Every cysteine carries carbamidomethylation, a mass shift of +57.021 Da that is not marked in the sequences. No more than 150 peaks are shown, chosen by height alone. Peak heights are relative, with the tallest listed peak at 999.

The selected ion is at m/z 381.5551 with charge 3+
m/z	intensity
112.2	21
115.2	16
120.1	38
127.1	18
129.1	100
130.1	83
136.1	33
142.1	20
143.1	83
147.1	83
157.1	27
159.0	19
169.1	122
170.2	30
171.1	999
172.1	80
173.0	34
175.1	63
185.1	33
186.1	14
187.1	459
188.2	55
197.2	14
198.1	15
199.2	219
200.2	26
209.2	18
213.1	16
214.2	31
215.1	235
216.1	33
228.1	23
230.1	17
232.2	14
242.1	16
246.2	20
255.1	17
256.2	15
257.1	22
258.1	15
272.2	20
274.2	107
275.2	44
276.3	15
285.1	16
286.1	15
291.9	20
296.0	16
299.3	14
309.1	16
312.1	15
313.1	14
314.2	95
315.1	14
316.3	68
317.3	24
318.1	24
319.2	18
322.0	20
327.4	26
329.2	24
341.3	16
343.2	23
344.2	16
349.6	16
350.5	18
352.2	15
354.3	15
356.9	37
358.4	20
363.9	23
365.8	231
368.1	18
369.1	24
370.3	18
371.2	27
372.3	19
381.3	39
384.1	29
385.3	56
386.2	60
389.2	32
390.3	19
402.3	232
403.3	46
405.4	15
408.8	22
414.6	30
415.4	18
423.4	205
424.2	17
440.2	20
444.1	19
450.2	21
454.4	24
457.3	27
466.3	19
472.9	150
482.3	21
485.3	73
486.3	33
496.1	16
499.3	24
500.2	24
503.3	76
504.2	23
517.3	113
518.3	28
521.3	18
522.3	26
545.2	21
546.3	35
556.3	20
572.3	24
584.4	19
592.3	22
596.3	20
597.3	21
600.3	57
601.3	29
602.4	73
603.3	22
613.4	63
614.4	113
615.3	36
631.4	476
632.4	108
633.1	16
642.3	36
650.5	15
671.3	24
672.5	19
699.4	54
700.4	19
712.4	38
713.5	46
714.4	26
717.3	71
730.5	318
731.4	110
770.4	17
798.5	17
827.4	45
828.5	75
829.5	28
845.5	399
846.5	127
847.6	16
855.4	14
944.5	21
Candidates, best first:
1. VVVDVNDRVK 99%
Calculated monoisotopic mass: 1141.6455 Da; Precursor mass error: -1.8 ppm; Explained intensity: 48%; Bonds covered: 8 of 9; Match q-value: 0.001; Observed mass: 1141.643 Da
Matched peaks:
171.1 → a2
631.4 → y5
845.5 → y7
730.5 → y6
402.3 → y3
365.8 → y6^2
199.2 → b2
423.4 → y7^2
472.9 → y8^2
846.5 → y7 iso1
614.4 → y5-NH3
517.3 → y4
731.4 → y6 iso1
632.4 → y5 iso1
129.1 → y1-H2O
147.1 → y1
403.3 → y3 iso1
615.3 → y5-NH3 iso1
518.3 → y4 iso1
944.5 → y8
246.2 → y2

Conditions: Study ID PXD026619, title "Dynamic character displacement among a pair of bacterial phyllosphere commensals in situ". The study covers Rhizobium sp. Leaf68 and Sphingomonas sp. Leaf257. The enzyme used for digestion was trypsin. Instrument and fragmentation method: Orbitrap Fusion, HCD. Fragment tolerance: 0.5 m/z.